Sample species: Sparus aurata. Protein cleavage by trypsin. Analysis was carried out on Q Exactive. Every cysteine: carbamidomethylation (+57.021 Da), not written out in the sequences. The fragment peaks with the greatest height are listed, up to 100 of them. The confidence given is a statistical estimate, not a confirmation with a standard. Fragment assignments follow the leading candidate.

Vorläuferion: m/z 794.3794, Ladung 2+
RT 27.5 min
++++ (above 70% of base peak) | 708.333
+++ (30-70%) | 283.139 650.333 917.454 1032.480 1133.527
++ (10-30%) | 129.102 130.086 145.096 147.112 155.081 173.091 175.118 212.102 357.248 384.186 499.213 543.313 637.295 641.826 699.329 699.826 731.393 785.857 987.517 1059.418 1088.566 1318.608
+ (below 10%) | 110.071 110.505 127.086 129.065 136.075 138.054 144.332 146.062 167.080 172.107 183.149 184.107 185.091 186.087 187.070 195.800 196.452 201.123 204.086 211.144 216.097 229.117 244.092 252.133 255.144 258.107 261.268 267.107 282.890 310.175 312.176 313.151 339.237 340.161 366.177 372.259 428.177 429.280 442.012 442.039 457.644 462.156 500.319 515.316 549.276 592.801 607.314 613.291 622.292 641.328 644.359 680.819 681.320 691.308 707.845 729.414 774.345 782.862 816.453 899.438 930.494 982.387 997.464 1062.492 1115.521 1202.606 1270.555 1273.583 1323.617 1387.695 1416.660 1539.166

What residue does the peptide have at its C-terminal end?
K = lysine.

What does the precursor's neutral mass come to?
First m/z − 1.00728, then × 2: 1586.744 Da.

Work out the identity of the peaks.
147.112 -> y1; 372.259 -> y3; 429.280 -> y4; 500.319 -> y5; 816.453 -> y9; 930.494 -> y10; 987.517 -> y11; 1088.566 -> y12; 1202.606 -> y13; 650.333 -> y14++; 707.845 -> y15++; 129.102 -> y1-H2O; 130.086 -> y1-NH3; 592.801 -> y13-H2O++; 641.328 -> y14-H2O++; 641.826 -> y14-NH3++; 699.329 -> y15-NH3++; 146.062 -> a1; 785.857 -> parent-NH3++; 313.151 -> int. PNT; 428.177 -> int. DPNT; 699.826 -> y15-NH3++ isotope

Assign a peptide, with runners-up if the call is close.
[Acetyl]-MDPNTGNSASAAGPKK
Match probability: 0.90

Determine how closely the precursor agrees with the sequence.
m/z calculated: 794.3752. Resulting error: +5.3 ppm.